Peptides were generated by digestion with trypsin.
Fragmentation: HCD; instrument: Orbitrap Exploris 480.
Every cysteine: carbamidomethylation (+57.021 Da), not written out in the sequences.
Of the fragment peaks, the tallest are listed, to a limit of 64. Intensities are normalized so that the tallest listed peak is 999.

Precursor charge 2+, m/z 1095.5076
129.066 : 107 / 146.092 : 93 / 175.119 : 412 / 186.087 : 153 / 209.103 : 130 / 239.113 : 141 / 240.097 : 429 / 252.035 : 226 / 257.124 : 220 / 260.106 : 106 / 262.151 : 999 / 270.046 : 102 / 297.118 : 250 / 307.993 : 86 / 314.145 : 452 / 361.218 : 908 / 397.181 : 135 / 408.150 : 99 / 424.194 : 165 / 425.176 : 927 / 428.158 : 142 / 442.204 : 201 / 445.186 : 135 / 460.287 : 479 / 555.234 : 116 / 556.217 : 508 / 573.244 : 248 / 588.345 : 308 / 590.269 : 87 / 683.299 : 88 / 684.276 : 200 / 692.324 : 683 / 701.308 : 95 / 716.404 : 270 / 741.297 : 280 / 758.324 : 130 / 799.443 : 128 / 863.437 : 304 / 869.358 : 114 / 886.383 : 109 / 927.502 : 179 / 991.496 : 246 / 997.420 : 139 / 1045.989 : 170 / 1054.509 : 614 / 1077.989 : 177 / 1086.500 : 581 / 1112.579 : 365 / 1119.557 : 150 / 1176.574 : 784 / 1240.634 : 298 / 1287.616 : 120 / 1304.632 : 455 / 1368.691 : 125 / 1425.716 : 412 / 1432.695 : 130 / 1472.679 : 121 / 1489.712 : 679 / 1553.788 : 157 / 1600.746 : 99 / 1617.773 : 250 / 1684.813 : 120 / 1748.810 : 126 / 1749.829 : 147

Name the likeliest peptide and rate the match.
  QQGQMQGQQGQQM[Oxidation]QQVVSR (very strong, 99%)

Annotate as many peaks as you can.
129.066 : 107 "n/a" / 146.092 : 93 "n/a" / 175.119 : 412 "y1" / 186.087 : 153 "internal QG" / 209.103 : 130 "n/a" / 239.113 : 141 "b2-H2O" / 240.097 : 429 "b2-NH3" / 252.035 : 226 "n/a" / 257.124 : 220 "b2" / 260.106 : 106 "internal QM" / 262.151 : 999 "y2" / 270.046 : 102 "n/a" / 297.118 : 250 "b3-NH3" / 307.993 : 86 "n/a" / 314.145 : 452 "b3" / 361.218 : 908 "y3" / 397.181 : 135 "n/a" / 408.150 : 99 "n/a" / 424.194 : 165 "b4-H2O" / 425.176 : 927 "b4-NH3" / 428.158 : 142 "n/a" / 442.204 : 201 "b4" / 445.186 : 135 "internal QGQM" / 460.287 : 479 "y4" / 555.234 : 116 "b5-H2O" / 556.217 : 508 "b5-NH3" / 573.244 : 248 "b5" / 588.345 : 308 "y5" / 590.269 : 87 "n/a" / 683.299 : 88 "n/a" / 684.276 : 200 "b6-NH3" / 692.324 : 683 "n/a" / 701.308 : 95 "b6" / 716.404 : 270 "y6" / 741.297 : 280 "b7-NH3" / 758.324 : 130 "b7" / 799.443 : 128 "y7-CH4SO" / 863.437 : 304 "y7" / 869.358 : 114 "b8-NH3" / 886.383 : 109 "b8" / 927.502 : 179 "y8-CH4SO" / 991.496 : 246 "y8" / 997.420 : 139 "b9-NH3" / 1045.989 : 170 "n/a" / 1054.509 : 614 "n/a" / 1077.989 : 177 "n/a" / 1086.500 : 581 "p-H2O++" / 1112.579 : 365 "y10-CH4SO" / 1119.557 : 150 "y9" / 1176.574 : 784 "y10" / 1240.634 : 298 "y11-CH4SO" / 1287.616 : 120 "y11-NH3" / 1304.632 : 455 "y11" / 1368.691 : 125 "y12-CH4SO" / 1425.716 : 412 "y13-CH4SO" / 1432.695 : 130 "y12" / 1472.679 : 121 "y13-NH3" / 1489.712 : 679 "y13" / 1553.788 : 157 "n/a" / 1600.746 : 99 "y14-NH3" / 1617.773 : 250 "y14" / 1684.813 : 120 "y15-CH4SO" / 1748.810 : 126 "y15" / 1749.829 : 147 "n/a"

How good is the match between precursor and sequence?
A theoretical m/z of 1095.5106 puts the error at -2.7 ppm.